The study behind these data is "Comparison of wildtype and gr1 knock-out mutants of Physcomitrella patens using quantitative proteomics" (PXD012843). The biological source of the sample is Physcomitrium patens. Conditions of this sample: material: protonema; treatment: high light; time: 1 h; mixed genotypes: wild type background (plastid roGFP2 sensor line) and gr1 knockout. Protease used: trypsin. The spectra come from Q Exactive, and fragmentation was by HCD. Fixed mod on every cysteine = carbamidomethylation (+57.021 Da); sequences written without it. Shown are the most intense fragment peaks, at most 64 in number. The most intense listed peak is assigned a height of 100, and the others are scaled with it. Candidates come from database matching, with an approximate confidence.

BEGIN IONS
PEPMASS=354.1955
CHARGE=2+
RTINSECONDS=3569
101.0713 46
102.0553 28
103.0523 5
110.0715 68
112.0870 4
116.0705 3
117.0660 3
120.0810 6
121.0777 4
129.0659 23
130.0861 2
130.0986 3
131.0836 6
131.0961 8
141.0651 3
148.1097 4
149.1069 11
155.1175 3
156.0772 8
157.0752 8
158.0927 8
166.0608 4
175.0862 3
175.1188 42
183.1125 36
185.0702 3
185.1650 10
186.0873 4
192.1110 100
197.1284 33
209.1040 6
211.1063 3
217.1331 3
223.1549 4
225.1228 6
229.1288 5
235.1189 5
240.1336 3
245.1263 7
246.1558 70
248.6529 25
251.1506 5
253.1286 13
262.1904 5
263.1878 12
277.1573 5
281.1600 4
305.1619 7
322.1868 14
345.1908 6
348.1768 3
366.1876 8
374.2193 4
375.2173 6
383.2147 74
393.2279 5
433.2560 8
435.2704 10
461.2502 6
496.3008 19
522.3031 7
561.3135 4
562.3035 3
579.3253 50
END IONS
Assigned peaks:
y1: 175.12
y2: 322.19
y3: 435.27
y4: 522.30
y5: 579.33
b2: 129.07
b3: 186.09
y2-NH3: 305.16
y5-H2O: 561.31
y5-NH3: 562.30
y5-H2O++: 281.16
a2: 101.07
a3: 158.09
prec-H2O++: 345.19
imm. R-NH3: 112.09
imm. F: 120.08
Best match: GAGSIFR
Certainty: near certain, 99%
Alternative assignments: nothing close
Intensity explained: 26%
Cleavages seen: 5 of 6
Precursor neutral mass: 706.376 Da
Order not fixed by the main ion series: G1-A2